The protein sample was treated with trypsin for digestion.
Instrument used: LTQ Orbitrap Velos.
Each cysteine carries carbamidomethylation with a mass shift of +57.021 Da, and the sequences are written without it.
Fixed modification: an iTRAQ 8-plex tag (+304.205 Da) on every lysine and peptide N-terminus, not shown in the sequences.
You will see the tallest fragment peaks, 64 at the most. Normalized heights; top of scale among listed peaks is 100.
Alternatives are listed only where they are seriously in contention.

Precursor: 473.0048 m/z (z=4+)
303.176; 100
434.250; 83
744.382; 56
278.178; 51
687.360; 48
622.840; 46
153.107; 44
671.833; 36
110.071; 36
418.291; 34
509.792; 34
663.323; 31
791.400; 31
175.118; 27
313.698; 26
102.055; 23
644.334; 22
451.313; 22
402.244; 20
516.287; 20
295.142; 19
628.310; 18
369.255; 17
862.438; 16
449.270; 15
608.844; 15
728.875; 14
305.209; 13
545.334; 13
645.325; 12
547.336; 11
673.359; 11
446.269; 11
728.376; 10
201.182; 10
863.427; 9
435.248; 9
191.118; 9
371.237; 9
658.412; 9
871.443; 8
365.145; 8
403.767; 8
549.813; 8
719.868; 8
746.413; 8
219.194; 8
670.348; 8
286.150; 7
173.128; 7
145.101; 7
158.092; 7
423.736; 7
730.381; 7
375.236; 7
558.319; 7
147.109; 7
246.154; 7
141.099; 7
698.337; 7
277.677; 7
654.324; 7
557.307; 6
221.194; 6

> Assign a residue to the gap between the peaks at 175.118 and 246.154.
Between the peaks lies a gap of 71.036, matching alanine (A), for which the residue mass is 71.037.

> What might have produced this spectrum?
EISLRDPEENVGAR, 99%

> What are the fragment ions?
immonium E (102.055), y1-NH3 (158.092), y1 (175.118), y2 (246.154), y3-NH3 (286.150), y3 (303.176), intact tag (305.209), y4 (402.244), b1 (434.250), b6 2+ (509.792), y5 (516.287), b2 (547.336), b7 2+ (558.319), b8 2+ (622.840), y6 (645.325), y12-NH3 2+ (663.323), y12 2+ (671.833), b9 2+ (687.360), y13-NH3 2+ (719.868), y13 2+ (728.376), y13 2+ 13C (728.875), b10 2+ (744.382)

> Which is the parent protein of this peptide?
Uncharacterized protein (PTTT1_LOCUS29182, A0A8J9TF49), residues 82 to 95.